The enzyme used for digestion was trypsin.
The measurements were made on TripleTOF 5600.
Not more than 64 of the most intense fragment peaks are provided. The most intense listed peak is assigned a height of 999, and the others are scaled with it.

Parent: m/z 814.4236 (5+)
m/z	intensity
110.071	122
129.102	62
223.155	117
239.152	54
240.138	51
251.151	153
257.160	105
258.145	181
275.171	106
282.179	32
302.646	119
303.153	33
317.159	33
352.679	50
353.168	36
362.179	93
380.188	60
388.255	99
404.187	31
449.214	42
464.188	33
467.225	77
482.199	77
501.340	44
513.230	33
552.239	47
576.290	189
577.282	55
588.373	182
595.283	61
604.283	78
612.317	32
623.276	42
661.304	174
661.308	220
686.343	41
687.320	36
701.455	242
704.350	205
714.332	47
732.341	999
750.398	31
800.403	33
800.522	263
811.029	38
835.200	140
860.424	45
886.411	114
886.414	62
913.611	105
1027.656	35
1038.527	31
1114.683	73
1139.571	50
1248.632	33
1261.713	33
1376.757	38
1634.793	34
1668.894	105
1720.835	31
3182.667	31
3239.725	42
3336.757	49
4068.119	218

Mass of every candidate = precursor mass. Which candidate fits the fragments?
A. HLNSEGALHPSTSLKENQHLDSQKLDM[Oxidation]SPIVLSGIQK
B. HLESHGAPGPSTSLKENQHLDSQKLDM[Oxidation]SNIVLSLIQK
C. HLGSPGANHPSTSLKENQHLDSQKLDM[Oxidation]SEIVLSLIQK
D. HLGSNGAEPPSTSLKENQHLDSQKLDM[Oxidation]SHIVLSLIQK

Choice B (HLESHGAPGPSTSLKENQHLDSQKLDM[Oxidation]SNIVLSLIQK).

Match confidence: 0.99
Ions assigned:
275.17 → y2
388.26 → y3
501.34 → y4
588.37 → y5
701.46 → y6
800.52 → y7
913.61 → y8
1027.66 → y9
1114.68 → y10
1261.71 → y11
1376.76 → y12
3182.67 → y28
3239.73 → y29
3336.76 → y30
1668.89 → y30^2
251.15 → b2
380.19 → b3
467.23 → b4
604.28 → b5
302.65 → b5^2
661.30 → b6
732.34 → b7
886.41 → b9
686.34 → b14^2
860.42 → b24^3
1634.79 → b30^2
129.10 → y1-H2O
257.16 → y2-H2O
258.15 → y2-NH3
362.18 → b3-H2O
449.21 → b4-H2O
714.33 → b7-H2O
577.28 → b12-H2O^2
223.16 → a2
576.29 → a5
704.35 → a7
811.03 → parent-NH3^5
110.07 → Imm-H